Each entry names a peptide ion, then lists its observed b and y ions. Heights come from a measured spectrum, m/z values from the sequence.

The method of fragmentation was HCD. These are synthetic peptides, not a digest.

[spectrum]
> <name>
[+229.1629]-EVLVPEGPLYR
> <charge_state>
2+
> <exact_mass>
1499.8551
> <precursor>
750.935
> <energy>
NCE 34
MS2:
175.119 (20.0%) (y1)
338.182 (3.0%) (y2)
359.213 (45.0%) (b1)
458.281 (41.0%) (b2)
548.319 (3.0%) (y4)
571.365 (64.0%) (b3)
605.341 (69.0%) (y5)
670.434 (100.0%) (b4)
734.383 (2.0%) (y6)
767.486 (2.0%) (b5)
831.436 (64.0%) (y7)
896.529 (20.0%) (b6)
930.504 (17.0%) (y8)
953.551 (13.0%) (b7)
1043.588 (21.0%) (y9)
1142.657 (20.0%) (y10)
1163.687 (4.0%) (b9)
1326.751 (2.0%) (b10)

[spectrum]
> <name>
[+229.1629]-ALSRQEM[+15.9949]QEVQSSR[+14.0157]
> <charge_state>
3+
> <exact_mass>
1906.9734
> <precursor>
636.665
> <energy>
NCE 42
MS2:
189.135 (100.0%) (y1)
276.167 (13.0%) (y2)
301.207 (28.0%) (b1)
329.216 (32.0%) (b4 2+)
363.199 (26.0%) (y3)
393.245 (10.0%) (b5 2+)
414.291 (36.0%) (b2)
457.766 (23.0%) (b6 2+)
491.257 (39.0%) (y4)
501.323 (27.0%) (b3)
590.326 (45.0%) (y5)
657.424 (10.0%) (b4)
719.368 (30.0%) (y6)
773.398 (12.0%) (b11 2+)
847.427 (21.0%) (y7)

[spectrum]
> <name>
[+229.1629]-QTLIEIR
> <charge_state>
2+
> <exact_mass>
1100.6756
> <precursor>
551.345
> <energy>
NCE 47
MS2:
175.119 (100.0%) (y1)
288.203 (96.0%) (y2)
358.229 (39.0%) (b1)
417.246 (6.0%) (y3)
459.276 (61.0%) (b2)
530.330 (3.0%) (y4)
572.361 (44.0%) (b3)
643.414 (3.0%) (y5)
685.445 (14.0%) (b4)
744.461 (4.0%) (y6)
814.487 (5.0%) (b5)

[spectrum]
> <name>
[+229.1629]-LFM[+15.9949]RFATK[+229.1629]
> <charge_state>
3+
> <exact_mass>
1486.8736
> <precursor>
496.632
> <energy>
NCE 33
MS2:
239.165 (10.0%) (y2 2+)
343.254 (35.0%) (b1)
376.276 (53.0%) (y1)
397.233 (37.0%) (b4 2+)
426.269 (19.0%) (y5 2+)
470.767 (6.0%) (b5 2+)
477.323 (100.0%) (y2)
490.323 (48.0%) (b2)
548.361 (71.0%) (y3)
556.810 (3.0%) (b7 2+)
637.358 (10.0%) (b3)
695.429 (53.0%) (y4)

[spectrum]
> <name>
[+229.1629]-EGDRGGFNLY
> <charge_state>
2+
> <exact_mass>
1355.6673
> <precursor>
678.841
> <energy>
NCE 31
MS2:
182.081 (12.0%) (y1)
295.165 (17.0%) (y2)
359.213 (17.0%) (b1)
372.696 (2.0%) (b5 2+)
401.206 (5.0%) (b6 2+)
416.234 (2.0%) (b2)
474.740 (9.0%) (b7 2+)
531.261 (55.0%) (b3)
531.762 (100.0%) (b8 2+)
588.304 (67.0%) (b9 2+)
670.320 (90.0%) (y6)
687.362 (5.0%) (b4)
801.405 (4.0%) (b6)
826.421 (51.0%) (y7)
948.474 (6.0%) (b7)
998.469 (34.0%) (y9)
1062.517 (23.0%) (b8)
1175.601 (5.0%) (b9)

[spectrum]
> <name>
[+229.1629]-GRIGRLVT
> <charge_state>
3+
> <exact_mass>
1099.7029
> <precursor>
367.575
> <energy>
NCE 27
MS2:
120.066 (100.0%) (y1)
219.134 (8.0%) (y2)
222.150 (72.0%) (b2 2+)
287.192 (8.0%) (b1)
385.253 (32.0%) (b5 2+)
407.767 (4.0%) (y7 2+)
441.795 (28.0%) (b6 2+)
443.293 (8.0%) (b2)
491.330 (16.0%) (b7 2+)
545.341 (44.0%) (y5)
613.398 (4.0%) (b4)
658.425 (40.0%) (y6)

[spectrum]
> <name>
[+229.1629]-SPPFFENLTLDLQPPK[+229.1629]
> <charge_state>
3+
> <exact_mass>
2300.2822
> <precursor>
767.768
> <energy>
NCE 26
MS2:
237.168 (3.0%) (y2 2+)
285.694 (30.0%) (y3 2+)
317.202 (4.0%) (b1)
376.276 (17.0%) (y1)
473.328 (12.0%) (y2)
570.381 (100.0%) (y3)
658.376 (7.0%) (b4)
698.440 (9.0%) (y4)
805.445 (10.0%) (b5)
811.524 (3.0%) (y5)
926.551 (6.0%) (y6)
934.487 (9.0%) (b6)
1039.635 (2.0%) (y7)
1048.530 (10.0%) (b7)
1140.683 (2.0%) (y8)
1161.614 (10.0%) (b8)
1262.662 (5.0%) (b9)
1375.746 (2.0%) (b10)
1490.773 (4.0%) (b11)
1603.857 (2.0%) (b12)
1731.916 (3.0%) (b13)

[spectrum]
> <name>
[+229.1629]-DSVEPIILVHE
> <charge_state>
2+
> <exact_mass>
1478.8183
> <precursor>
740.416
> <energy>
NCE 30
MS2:
285.119 (100.0%) (y2)
345.197 (10.0%) (b1)
384.188 (19.0%) (y3)
497.272 (9.0%) (y4)
531.298 (3.0%) (b3)
610.356 (3.0%) (y5)
660.340 (25.0%) (b4)
666.890 (29.0%) (b10 2+)
757.393 (3.0%) (b5)
870.477 (29.0%) (b6)
983.561 (35.0%) (b7)
1096.645 (37.0%) (b8)
1195.714 (46.0%) (b9)

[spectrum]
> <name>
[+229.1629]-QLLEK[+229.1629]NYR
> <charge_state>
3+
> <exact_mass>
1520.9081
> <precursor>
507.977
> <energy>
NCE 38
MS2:
175.119 (88.0%) (y1)
338.182 (12.0%) (y2)
358.229 (95.0%) (b1)
405.245 (68.0%) (y4 2+)
469.766 (11.0%) (y5 2+)
471.313 (84.0%) (b2)
526.309 (20.0%) (y6 2+)
535.852 (51.0%) (b5 2+)
582.851 (58.0%) (y7 2+)
584.397 (38.0%) (b3)
592.874 (100.0%) (b6 2+)
674.405 (70.0%) (b7 2+)
713.440 (32.0%) (b4)

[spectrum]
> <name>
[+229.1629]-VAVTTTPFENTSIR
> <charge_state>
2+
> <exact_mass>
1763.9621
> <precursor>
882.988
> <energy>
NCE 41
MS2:
175.119 (52.0%) (y1)
288.203 (9.0%) (y2)
329.239 (92.0%) (b1)
375.235 (11.0%) (y3)
400.276 (100.0%) (b2)
476.283 (9.0%) (y4)
499.344 (45.0%) (b3)
590.326 (30.0%) (y5)
600.392 (25.0%) (b4)
701.440 (18.0%) (b5)
719.368 (5.0%) (y6)
802.487 (18.0%) (b6)
866.437 (3.0%) (y7)
963.489 (22.0%) (y8)
1046.608 (3.0%) (b8)
1064.537 (5.0%) (y9)
1165.585 (7.0%) (y10)
1175.651 (2.0%) (b9)
1266.632 (11.0%) (y11)
1365.701 (7.0%) (y12)
1436.738 (12.0%) (y13)
1590.858 (2.0%) (b13)

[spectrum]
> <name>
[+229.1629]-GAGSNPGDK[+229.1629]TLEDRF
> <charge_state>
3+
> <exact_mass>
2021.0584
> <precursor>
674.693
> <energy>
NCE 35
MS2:
120.081 (6.0%) (imm(F))
166.086 (6.0%) (y1)
287.192 (9.0%) (b1)
322.187 (77.0%) (y2)
358.229 (11.0%) (b2)
415.250 (7.0%) (b3)
437.214 (47.0%) (y3)
502.282 (16.0%) (b4)
566.257 (4.0%) (y4)
569.327 (100.0%) (y7 2+)
616.325 (68.0%) (b5)
621.846 (22.0%) (b9 2+)
626.840 (3.0%) (y8 2+)
655.351 (8.0%) (y9 2+)
672.370 (23.0%) (b10 2+)
679.341 (5.0%) (y5)
703.878 (26.0%) (y10 2+)
728.912 (13.0%) (b11 2+)
760.899 (3.0%) (y11 2+)
770.399 (4.0%) (b7)
780.389 (6.0%) (y6)
793.433 (39.0%) (b12 2+)
832.926 (9.0%) (y13 2+)
850.946 (65.0%) (b13 2+)
868.444 (6.0%) (y14 2+)
885.426 (50.0%) (b8)
1137.646 (3.0%) (y7)
1406.748 (3.0%) (y10)